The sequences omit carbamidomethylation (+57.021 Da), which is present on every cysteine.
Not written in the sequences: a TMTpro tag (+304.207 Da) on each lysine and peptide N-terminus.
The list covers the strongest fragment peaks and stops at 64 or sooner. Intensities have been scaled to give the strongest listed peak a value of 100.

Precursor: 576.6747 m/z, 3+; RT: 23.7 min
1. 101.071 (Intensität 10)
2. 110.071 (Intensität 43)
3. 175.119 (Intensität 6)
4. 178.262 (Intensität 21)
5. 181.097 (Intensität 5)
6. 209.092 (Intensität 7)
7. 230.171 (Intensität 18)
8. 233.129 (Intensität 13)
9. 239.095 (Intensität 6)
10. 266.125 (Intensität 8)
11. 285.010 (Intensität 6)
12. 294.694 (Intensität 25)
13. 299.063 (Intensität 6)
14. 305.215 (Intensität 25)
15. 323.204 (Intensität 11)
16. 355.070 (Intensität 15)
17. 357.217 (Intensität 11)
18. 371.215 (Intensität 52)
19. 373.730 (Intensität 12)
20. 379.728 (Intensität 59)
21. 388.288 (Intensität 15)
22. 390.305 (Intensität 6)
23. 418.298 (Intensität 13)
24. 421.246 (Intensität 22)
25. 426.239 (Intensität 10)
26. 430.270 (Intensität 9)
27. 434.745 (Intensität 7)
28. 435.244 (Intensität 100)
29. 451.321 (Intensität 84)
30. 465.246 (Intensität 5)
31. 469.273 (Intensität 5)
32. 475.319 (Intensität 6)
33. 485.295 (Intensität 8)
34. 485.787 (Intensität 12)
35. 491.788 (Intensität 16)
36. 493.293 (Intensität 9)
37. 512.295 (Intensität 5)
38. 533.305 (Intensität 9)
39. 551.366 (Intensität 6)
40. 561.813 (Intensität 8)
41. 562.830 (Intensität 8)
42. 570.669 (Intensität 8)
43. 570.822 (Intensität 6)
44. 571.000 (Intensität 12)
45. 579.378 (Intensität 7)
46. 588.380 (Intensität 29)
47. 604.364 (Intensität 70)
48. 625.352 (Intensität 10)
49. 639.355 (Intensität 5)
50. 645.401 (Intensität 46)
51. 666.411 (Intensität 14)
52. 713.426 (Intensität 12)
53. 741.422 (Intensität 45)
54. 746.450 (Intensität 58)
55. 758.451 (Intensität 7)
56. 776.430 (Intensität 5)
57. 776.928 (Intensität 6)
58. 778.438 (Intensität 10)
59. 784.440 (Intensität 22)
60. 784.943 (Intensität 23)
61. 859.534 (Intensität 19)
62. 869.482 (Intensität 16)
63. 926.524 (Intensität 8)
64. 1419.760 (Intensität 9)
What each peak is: 451.321 [y1] | 588.380 [y2] | 294.694 [y2(2+)] | 645.401 [y3] | 323.204 [y3(2+)] | 746.450 [y4] | 373.730 [y4(2+)] | 859.534 [y5] | 430.270 [y5(2+)] | 562.830 [y7(2+)] | 418.298 [b1] | 475.319 [b2] | 604.364 [b3] | 741.422 [b4] | 371.215 [b4(2+)] | 869.482 [b5] | 435.244 [b5(2+)] | 491.788 [b6(2+)] | 570.822 [b8(2+)] | 639.355 [b9(2+)] | 485.295 [y6-18(2+)] | 485.787 [y6-17(2+)] | 426.239 [b5-18(2+)] | 533.305 [b7-18(2+)] | 561.813 [b8-18(2+)] | 390.305 [a1] | 713.426 [a4] | 570.669 [precursor-18(3+)] | 571.000 [precursor-17(3+)] | 266.125 [HQ internal] | 101.071 [Q immonium] | 110.071 [H immonium] | 305.215 [tag ion]
Top hit: IGEHQLTGHK, 99%
Modified residues: only the fixed ones; Elemental formula: C64[13C]14H128N18[15N]4O21; Monoisotopic mass: 1726.9975 Da; Error: +2.7 ppm; Share of listed intensity explained: 69%; Bond coverage: 9 of 9; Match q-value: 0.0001; Protein: 5'-AMP-activated protein kinase catalytic subunit alpha-2 (Prkaa2, Q8BRK8); Residues the ladder does not order: none

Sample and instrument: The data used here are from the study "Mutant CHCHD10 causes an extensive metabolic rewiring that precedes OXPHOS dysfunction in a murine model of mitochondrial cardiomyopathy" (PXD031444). Sampled organism(s): Mus musculus. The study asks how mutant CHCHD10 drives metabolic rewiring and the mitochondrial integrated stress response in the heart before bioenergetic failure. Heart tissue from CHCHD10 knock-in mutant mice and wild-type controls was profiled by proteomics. Experimental condition: material: heart. The proteins were cleaved with trypsin. Fragmentation by HCD; spectra measured on Orbitrap Fusion Lumos.